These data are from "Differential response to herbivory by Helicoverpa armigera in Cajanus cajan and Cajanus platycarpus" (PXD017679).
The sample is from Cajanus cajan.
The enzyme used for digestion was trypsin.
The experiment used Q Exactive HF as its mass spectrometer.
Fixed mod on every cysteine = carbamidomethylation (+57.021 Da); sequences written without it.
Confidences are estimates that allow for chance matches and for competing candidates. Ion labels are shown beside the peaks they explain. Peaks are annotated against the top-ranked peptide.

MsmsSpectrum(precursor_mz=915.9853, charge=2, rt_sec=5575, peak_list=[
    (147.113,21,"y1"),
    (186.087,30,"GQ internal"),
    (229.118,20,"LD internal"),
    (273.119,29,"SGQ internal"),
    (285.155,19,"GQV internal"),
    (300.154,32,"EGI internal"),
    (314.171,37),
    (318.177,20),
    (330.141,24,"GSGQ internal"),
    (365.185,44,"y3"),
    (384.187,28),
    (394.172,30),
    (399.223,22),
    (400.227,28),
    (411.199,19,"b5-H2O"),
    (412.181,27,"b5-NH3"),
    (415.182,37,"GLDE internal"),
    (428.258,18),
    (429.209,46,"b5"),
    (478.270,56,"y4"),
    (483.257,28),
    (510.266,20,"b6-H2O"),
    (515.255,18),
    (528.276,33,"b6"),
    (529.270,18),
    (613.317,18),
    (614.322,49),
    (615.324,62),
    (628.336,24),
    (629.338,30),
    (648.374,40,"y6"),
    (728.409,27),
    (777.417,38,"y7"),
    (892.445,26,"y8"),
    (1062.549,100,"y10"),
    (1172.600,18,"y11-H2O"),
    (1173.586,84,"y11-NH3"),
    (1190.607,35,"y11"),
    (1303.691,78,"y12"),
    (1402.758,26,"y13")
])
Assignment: VGSGQVIQGLDEGILSMK (0.99)
Modifications: none; Chemical formula: C78H135N21O27S; Calculated mass: 1829.9557 Da; Precursor mass error: +0.2 ppm; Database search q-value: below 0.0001; From protein: peptidylprolyl isomerase (KK1_012281, A0A151TG42); Taxon: Cajanus cajan; Precursor neutral mass: 1829.956 Da; Order taken from the database: V1-Q5, G9-L10, G13-I14, S16-M17